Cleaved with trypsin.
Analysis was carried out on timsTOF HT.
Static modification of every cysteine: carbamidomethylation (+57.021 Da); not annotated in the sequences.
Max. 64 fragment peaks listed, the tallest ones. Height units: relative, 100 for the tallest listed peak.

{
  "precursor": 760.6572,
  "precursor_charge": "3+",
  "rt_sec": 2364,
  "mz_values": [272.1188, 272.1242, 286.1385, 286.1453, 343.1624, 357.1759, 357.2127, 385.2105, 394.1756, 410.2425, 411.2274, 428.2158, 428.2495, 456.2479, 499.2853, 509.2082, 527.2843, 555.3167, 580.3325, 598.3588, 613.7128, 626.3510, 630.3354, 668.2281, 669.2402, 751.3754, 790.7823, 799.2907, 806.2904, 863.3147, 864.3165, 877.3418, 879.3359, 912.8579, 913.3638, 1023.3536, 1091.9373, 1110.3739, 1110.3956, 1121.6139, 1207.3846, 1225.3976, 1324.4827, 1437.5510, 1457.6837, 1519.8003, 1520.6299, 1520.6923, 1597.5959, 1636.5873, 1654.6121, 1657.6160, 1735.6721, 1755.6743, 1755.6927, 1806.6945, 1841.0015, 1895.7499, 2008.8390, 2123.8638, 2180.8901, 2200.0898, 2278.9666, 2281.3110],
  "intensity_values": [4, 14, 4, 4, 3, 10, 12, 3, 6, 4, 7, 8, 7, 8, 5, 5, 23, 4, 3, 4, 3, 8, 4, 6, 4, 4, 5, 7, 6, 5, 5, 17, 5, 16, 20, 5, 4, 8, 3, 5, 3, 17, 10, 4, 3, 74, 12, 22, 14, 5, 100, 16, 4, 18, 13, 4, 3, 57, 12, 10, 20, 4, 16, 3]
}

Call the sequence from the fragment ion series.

Precursor m/z = 760.6572, charge = 3+, neutral mass = 2278.950 Da.

y series read C-terminus first; origin at water plus a proton (19.018):
y? 394.1756: +375.1578 = a stretch of undetermined residues
y? 509.2082: +115.0326 = D
y? 669.2402: +160.0320 = C(+57.02)
y? 806.2904: +137.0502 = H
y? 863.3147: +57.0243 = G
y? 1023.3536: +160.0389 = C(+57.02)
y? 1110.3739: +87.0203 = S
y? 1225.3976: +115.0237 = D
y? 1324.4827: +99.0851 = V
y? 1437.5510: +113.0683 = L/I
y? 1597.5959: +160.0449 = C(+57.02)
y? 1654.6121: +57.0162 = G
y? 1895.7499: +241.1378 = a gap, perhaps L/I + Q
y? 2008.8390: +113.0891 = L/I
y? 2123.8638: +115.0248 = D
y? 2180.8901: +57.0263 = G
From: last y ion; to: whole peptide (MH+); difference: 99.07 = V

Reading the b ions from the N-terminus, with a proton (1.007) as the start:
b? 272.1242: +271.1169 = a gap, perhaps D + R
b? 385.2105: +113.0863 = L/I
b? 456.2479: +71.0374 = A
b? 527.2843: +71.0364 = A
b? 626.3510: +99.0667 = V

Sequence with mass gaps: VGDLAAVGCLVDSCGHCD[375.1578 Da]. Each L may be isoleucine.

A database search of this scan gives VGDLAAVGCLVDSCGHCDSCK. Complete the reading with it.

375.1578: SC[Carbamidomethyl]K, 375.158 by calculation
Calculated mass 2278.944 Da; observed 2278.950 Da.

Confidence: 99%
Peak identities:
| m/z | ion |
|---|---|
| 394.1756 | y3 |
| 509.2082 | y4 |
| 669.2402 | y5 |
| 806.2904 | y6 |
| 863.3147 | y7 |
| 1023.3536 | y8 |
| 1110.3739 | y9 |
| 1225.3976 | y10 |
| 1324.4827 | y11 |
| 1437.5510 | y12 |
| 1597.5959 | y13 |
| 799.2907 | y13^2 |
| 1654.6121 | y14 |
| 877.3418 | y15^2 |
| 912.8579 | y16^2 |
| 1895.7499 | y17 |
| 2008.8390 | y18 |
| 2123.8638 | y19 |
| 2180.8901 | y20 |
| 272.1242 | b3 |
| 385.2105 | b4 |
| 456.2479 | b5 |
| 527.2843 | b6 |
| 626.3510 | b7 |
| 1207.3846 | y10-18 |
| 790.7823 | y13-17^2 |
| 1636.5873 | y14-18 |
| 1735.6721 | y15-18 |
| 1806.6945 | y16-18 |
| 357.2127 | a4 |
| 428.2495 | a5 |
| 499.2853 | a6 |
| 598.3588 | a7 |
| 286.1385 | int GDL |
| 357.1759 | int GDLA |
| 913.3638 | y16^2 M+1 |